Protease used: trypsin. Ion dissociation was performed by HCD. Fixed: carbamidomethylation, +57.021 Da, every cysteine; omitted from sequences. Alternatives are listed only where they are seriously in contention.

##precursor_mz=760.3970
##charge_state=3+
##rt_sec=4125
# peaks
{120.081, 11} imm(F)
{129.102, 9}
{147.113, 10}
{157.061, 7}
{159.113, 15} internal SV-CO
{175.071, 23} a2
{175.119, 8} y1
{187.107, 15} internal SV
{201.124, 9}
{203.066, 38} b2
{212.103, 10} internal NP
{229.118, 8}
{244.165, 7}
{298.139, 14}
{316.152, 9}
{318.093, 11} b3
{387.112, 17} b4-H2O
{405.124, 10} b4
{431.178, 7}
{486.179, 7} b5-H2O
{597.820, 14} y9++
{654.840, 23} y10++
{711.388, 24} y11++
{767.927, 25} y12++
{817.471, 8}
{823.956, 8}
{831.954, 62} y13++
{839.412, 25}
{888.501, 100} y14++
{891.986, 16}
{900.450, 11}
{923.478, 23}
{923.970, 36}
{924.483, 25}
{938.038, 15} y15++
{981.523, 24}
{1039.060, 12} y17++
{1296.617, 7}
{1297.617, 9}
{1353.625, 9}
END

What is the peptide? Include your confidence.
SDDSVIQLLNPNRQTIYFR
Probability: 0.99

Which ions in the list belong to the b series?
b2, b3 and b4.